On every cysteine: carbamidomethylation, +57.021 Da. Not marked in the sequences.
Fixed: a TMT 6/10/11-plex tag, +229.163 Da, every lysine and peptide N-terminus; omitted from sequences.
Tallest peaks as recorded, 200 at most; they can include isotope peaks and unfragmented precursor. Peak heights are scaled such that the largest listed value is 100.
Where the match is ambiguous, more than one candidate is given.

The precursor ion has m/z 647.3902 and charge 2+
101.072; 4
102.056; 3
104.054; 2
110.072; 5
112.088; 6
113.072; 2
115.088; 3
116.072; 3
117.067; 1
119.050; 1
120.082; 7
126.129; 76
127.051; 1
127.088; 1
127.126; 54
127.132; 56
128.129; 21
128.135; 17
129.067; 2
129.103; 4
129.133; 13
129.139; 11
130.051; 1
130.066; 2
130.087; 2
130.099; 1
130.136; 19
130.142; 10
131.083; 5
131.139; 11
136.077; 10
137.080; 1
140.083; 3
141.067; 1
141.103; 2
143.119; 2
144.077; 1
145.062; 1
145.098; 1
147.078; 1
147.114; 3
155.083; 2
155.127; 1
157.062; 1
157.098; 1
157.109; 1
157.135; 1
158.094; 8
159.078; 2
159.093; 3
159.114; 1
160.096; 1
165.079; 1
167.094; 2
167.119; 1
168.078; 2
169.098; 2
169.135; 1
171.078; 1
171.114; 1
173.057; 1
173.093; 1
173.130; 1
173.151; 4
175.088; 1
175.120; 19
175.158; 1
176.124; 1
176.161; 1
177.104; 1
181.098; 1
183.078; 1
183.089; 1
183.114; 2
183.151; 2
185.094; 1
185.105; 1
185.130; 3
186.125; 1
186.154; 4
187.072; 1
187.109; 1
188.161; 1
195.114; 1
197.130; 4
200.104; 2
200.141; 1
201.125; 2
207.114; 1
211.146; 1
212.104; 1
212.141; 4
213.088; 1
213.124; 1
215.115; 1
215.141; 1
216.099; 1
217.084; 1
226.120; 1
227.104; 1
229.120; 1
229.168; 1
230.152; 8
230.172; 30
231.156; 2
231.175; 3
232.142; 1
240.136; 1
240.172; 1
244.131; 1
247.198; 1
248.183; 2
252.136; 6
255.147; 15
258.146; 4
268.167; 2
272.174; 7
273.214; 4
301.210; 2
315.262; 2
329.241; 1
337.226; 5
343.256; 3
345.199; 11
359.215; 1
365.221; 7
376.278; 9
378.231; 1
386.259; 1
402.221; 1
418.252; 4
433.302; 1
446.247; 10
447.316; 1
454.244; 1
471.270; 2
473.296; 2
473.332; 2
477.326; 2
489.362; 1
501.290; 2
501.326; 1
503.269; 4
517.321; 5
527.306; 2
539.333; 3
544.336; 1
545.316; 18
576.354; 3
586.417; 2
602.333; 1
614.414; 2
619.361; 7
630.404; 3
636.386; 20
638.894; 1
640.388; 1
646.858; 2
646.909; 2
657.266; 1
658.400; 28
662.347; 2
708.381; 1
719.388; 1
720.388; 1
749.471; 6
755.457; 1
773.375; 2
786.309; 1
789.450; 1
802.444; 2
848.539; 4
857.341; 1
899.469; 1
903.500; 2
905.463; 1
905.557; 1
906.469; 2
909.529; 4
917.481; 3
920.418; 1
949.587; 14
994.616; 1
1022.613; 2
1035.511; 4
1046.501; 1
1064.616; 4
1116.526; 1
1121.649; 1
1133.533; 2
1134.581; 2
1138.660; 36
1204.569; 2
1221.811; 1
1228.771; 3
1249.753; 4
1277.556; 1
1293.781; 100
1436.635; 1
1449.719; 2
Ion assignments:
ion	m/z
immonium R-NH3	112.09
tag reporter	126.13
tag reporter	127.13
tag reporter	127.13
tag reporter	128.13
tag reporter	128.14
tag reporter	129.13
tag reporter	129.14
tag reporter	130.14
tag reporter	130.14
tag reporter	131.14
y1-H2O	157.11
y1-NH3	158.09
y1	175.12
y1 isotope	176.12
tag ion	230.17
tag ion isotope	231.18
int. PPG	252.14
y2-NH3	255.15
int. PGL	268.17
y2	272.17
b1	345.20
int. LPPG	365.22
a2	418.25
b2	446.25
a3	517.32
b3-H2O	527.31
y5	539.33
b3	545.32
y6-NH3	619.36
a4	630.40
y6	636.39
b4-H2O	640.39
b4	658.40
y7	749.47
b5	755.46
y8	848.54
b7	909.53
y9	949.59
a8	994.62
b8	1022.61
precursor	1293.78
Ranking:
1. DTVLPPGLPR (99%)
PTMs: only the fixed ones | Elemental formula: C56[13C]4H101N14[15N]O16 | Theoretical neutral mass: 1292.7655 Da | Precursor error: +0.2 ppm | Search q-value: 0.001 | Measured neutral mass: 1292.766 Da | Order not shown by the fragments: P6-G7

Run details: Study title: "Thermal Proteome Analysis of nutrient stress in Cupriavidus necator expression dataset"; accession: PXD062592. The specimen is from Cupriavidus necator H16. The sample: strain: H16; material: cells. Enzyme used for proteolysis: trypsin. MS instrument: Q Exactive. The peak lists were processed by MaxQuant, which moves fragments of known charge to their 1+ m/z.